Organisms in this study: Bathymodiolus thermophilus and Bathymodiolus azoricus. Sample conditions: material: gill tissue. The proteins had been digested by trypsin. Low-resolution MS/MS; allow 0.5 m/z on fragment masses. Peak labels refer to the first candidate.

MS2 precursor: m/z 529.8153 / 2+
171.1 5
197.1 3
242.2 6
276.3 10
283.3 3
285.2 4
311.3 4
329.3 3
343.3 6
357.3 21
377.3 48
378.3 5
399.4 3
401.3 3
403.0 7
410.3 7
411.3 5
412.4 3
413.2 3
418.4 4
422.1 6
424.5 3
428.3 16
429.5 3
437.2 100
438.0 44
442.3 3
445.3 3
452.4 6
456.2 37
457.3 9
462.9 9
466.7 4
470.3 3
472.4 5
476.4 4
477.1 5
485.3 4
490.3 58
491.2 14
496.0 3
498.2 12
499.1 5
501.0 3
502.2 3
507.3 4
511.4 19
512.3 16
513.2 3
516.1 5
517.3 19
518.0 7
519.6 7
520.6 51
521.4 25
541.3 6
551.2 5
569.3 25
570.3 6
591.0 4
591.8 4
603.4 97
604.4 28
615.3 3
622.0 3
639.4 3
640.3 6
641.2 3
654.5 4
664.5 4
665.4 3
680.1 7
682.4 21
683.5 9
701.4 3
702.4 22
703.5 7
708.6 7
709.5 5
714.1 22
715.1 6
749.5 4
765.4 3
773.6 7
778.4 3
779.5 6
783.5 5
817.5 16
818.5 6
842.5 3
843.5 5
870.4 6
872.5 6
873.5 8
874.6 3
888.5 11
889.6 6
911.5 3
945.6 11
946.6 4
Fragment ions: y2 at 276.3 | y3 at 377.3 | y4 at 490.3 | y5 at 603.4 | y6 at 702.4 | y7 at 817.5 | y8 at 888.5 | y9 at 945.6 | b2 at 171.1 | b3 at 242.2 | b4 at 357.3 | b5 at 456.2 | b6 at 569.3 | b7 at 682.4 | b8 at 783.5 | b7-H2O at 664.5 | b8-H2O at 765.4 | precursor-H2O++ at 520.6 | y3 13C at 378.3 | b5 13C at 457.3 | y4 13C at 491.2 | b6 13C at 570.3 | y5 13C at 604.4 | b7 13C at 683.5 | y6 13C at 703.5 | y7 13C at 818.5 | y8 13C at 889.6 | y9 13C at 946.6
Suggested sequence: LGADVLLTTR 0.99
Molecular formula: C46H83N13O15
Monoisotopic mass: 1057.6132 Da
Matched intensity: 49%
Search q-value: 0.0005
Precursor neutral mass: 1057.616 Da
Stretches of unproven order: T9-R10